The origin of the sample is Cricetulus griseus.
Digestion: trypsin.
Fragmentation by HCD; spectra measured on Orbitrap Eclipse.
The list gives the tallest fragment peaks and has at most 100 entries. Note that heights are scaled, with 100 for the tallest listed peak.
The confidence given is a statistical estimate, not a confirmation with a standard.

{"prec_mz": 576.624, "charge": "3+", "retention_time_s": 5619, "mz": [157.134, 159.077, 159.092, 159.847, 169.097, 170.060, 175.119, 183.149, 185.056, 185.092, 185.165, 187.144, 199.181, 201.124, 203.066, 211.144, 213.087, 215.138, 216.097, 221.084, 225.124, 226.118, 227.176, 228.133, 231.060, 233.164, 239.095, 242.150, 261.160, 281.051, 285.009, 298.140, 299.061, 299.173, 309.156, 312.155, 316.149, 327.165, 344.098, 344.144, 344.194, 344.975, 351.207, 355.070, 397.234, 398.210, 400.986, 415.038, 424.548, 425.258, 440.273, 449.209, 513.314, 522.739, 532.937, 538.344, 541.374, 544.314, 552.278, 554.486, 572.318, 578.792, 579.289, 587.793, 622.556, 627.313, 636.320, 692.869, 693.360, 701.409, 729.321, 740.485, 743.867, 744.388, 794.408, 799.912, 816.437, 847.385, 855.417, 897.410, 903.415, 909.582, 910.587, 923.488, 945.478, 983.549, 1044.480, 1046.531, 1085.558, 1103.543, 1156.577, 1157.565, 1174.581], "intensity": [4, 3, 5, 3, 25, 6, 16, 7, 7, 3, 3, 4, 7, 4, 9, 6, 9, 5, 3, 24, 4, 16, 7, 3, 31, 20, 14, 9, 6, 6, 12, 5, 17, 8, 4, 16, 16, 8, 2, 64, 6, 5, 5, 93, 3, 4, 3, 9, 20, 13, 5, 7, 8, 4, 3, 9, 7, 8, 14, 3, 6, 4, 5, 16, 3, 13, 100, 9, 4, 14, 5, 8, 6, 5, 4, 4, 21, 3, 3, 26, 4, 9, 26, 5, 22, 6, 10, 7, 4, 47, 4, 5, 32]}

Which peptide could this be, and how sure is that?
DDLLPAGTEDYIHIR (99%)

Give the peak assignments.
159.077 (internal GT); 169.097 (internal PA); 175.119 (y1); 183.149 (internal LP-28); 199.181 (internal LL-28); 203.066 (a2); 211.144 (internal LP); 226.118 (internal PAG); 227.176 (internal LL); 231.060 (b2); 261.160 (y4-17(2+)); 316.149 (a3); 327.165 (internal PAGT); 344.144 (b3); 351.207 (y5(2+)); 425.258 (y3); 538.344 (y4); 552.278 (y9(2+)); 578.792 (y10-18(2+)); 579.289 (y10-17(2+)); 587.793 (y10(2+)); 627.313 (y11-18(2+)); 636.320 (y11(2+)); 692.869 (y12(2+)); 701.409 (y5); 816.437 (y6); 945.478 (y7); 1046.531 (y8); 1103.543 (y9); 1156.577 (y10-18); 1157.565 (y10-17); 1174.581 (y10)